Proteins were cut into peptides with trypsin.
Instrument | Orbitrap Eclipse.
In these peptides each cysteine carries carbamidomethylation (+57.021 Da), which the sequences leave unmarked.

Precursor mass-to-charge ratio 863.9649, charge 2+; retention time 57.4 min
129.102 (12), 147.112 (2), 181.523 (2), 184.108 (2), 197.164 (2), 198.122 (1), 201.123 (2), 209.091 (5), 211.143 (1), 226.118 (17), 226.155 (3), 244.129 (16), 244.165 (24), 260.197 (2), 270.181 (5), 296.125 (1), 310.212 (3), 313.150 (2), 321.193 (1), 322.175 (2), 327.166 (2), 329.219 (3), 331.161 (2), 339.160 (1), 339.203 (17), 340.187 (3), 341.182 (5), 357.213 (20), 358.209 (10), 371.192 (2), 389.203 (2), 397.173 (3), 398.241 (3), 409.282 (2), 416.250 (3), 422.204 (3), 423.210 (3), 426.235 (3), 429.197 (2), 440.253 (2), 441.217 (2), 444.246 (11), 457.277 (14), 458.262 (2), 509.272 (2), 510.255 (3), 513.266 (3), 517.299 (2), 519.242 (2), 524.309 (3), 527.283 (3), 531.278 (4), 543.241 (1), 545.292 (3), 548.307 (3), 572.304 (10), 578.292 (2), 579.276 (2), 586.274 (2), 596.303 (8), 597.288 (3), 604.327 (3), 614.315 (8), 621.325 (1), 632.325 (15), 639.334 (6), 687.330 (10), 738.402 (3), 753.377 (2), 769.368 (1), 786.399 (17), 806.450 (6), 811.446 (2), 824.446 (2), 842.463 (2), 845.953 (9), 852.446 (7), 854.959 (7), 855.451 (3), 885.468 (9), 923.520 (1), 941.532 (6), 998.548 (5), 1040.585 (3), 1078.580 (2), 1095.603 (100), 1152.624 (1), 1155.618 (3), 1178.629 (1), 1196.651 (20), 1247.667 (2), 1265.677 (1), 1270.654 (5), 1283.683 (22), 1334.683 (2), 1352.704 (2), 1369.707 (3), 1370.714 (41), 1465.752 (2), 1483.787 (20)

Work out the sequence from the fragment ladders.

For precursor m/z 863.9649 and charge 2+: neutral mass 1725.915 Da.

y series (read from the C-terminus; start 19.018, water plus a proton):
y1 147.112: +128.094 = K
y2 244.165: +97.053 = P
y3 358.209: +114.044 = N
y4 457.277: +99.068 = V
y5 572.304: +115.027 = D
y6 687.330: +115.026 = D
y7 786.399: +99.069 = V
y8 885.468: +99.069 = V
y9 998.548: +113.080 = L/I
y10 1095.603: +97.055 = P
y11 1196.651: +101.048 = T
y12 1283.683: +87.032 = S
y13 1370.714: +87.031 = S
Interval from the last y ion to the full peptide (MH+): 356.21 = a stretch of undetermined residues

The b series goes from the N-terminus, and its starting value is a proton (1.007):
b2 244.129: +243.122 = a gap that may be D + K, or R + S (this step gives no order)
b3 357.213: +113.084 = L/I
b4 444.246: +87.033 = S
b5 531.278: +87.032 = S
b6 632.325: +101.047 = T
b8 842.463: +210.138 = a gap that may be L/I + P (this step gives no order)
b9 941.532: +99.069 = V
b11 1155.618: +214.086 = a gap that may be D + V (this step gives no order)
b12 1270.654: +115.036 = D

From these steps alone: [243.122 Da]LSSTPLVVDDVNPK. L is written for L/I.

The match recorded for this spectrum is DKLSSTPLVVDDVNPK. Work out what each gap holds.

Gap 243.122 -> DK (243.122)
Whole peptide: calculated 1725.915 Da, measured 1725.915.

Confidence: firm, 99%
Fragment assignments: 1095.60 y10 | 1370.71 y13 | 244.17 y2 | 1283.68 y12 | 1196.65 y11 | 357.21 b3 | 786.40 y7 | 226.12 b2-H2O | 339.20 b3-H2O | 244.13 b2 | 632.33 b6 | 457.28 y4 | 129.10 y1-H2O | 444.25 b4 | 572.30 y5 | 358.21 y3 | 687.33 y6 | 885.47 y8 | 614.32 b6-H2O | 854.96 parent-H2O++ | 639.33 int PLVVDD | 806.45 y15++ | 941.53 b9 | 998.55 y9 | 341.18 y3-NH3 | 1270.65 b12 | 531.28 b5 | 329.22 a3 | 226.16 y2-H2O | 524.31 int PLVVD | 426.24 b4-H2O | 548.31 y10++ | 1155.62 b11 | 310.21 int PLV | 604.33 a6 | 340.19 b3-NH3 | 513.27 b5-H2O | 855.45 parent-NH3++ | 416.25 a4 | 147.11 y1 | 842.46 b8 | 824.45 b8-H2O | 1352.70 b13-NH3 | 1465.75 b14-H2O | 201.12 int LS | 1078.58 y10-NH3 | 409.28 int PLVV | 429.20 int VVDD | 440.25 y4-NH3 | 389.20 int LSST | 923.52 b9-H2O | 211.14 int PL | 769.37 y7-NH3 | 1265.68 y12-H2O